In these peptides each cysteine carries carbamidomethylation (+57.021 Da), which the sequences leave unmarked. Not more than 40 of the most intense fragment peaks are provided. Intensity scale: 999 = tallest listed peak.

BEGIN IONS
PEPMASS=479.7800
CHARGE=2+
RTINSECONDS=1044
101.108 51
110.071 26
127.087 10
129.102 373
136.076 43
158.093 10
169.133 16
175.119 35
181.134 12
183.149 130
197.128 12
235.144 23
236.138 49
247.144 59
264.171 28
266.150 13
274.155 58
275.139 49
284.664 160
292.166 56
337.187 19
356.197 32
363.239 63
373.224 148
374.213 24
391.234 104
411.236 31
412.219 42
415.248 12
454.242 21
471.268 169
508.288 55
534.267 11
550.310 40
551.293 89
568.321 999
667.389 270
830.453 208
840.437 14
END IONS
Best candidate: KYVPPAAGR [confident]
Mods: none; Formula: C44H71N13O11; Monoisotopic mass: 957.5396 Da; Share of listed intensity explained: 76%; Protein: Filamin-B (FLNB, O75369); Protein's organism: Homo sapiens; Precursor neutral mass: 957.545 Da; Residues the ladder does not order: A6-G8
Matched peaks: {"101.11": "a1", "136.08": "Imm-Y", "158.09": "y1-NH3", "169.13": "internal-VP-CO", "175.12": "y1", "197.13": "internal-VP", "236.14": "y5^2", "264.17": "a2", "266.15": "internal-PPA", "274.16": "b2-H2O", "275.14": "b2-NH3", "284.66": "y6^2", "292.17": "b2", "337.19": "internal-PPAA", "363.24": "a3", "373.22": "b3-H2O", "374.21": "y4", "391.23": "b3", "454.24": "y5-NH3", "471.27": "y5", "551.29": "y6-NH3", "568.32": "y6", "667.39": "y7", "830.45": "y8"}

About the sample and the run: Material from Homo sapiens was analysed. The sample: clinical group: histologically normal; time: adult; material: lung; extract: basic reversed-phase peptide fractionation; method: basic reversed-phase fractionation, LTQ Orbitrap Velos; fraction: 18. Precursor fragmentation: HCD.